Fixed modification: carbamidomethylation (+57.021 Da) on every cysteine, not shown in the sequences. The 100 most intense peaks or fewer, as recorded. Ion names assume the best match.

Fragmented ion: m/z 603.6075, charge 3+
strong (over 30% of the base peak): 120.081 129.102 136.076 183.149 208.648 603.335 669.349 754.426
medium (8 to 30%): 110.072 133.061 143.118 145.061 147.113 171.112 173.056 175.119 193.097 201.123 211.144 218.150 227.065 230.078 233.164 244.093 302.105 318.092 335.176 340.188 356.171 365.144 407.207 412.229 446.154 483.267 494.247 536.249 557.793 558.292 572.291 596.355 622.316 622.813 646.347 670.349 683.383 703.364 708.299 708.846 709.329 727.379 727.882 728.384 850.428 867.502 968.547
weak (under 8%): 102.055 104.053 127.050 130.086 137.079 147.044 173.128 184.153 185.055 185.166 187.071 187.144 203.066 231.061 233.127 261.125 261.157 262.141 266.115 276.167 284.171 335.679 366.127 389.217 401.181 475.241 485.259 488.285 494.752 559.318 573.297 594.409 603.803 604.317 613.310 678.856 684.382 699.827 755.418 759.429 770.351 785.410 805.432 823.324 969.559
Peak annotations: 104.05 = immonium M | 110.07 = immonium H | 129.10 = y1-H2O | 130.09 = y1-NH3 | 136.08 = immonium Y | 137.08 = immonium Y 13C | 145.06 = a2 | 147.11 = y1 | 173.06 = b2 | 230.08 = b3 | 284.17 = y2 | 318.09 = internal SDD | 365.14 = internal GGYS | 366.13 = internal YSD | 412.23 = y4 | 483.27 = y5 | 596.36 = y6 | 683.38 = y7 | 684.38 = y7 13C | 699.83 = y14-H2O 2+ | 708.85 = y14 2+ | 754.43 = y8 | 867.50 = y9 | 968.55 = y10
Interpretation: DGGYSDDMTLASLAGAHK
Reliability: 0.99
Modifications: none
Calculated mass: 1807.8047 Da
Precursor mass error: -2.2 ppm
Intensity explained: 32%
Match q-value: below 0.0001
Precursor neutral mass: 1807.801 Da

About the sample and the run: Organism: Arabidopsis thaliana. Sample details: strain: Columbia-0; genotype: wild type. Cleaved with trypsin. Measured on Q Exactive HF (HCD).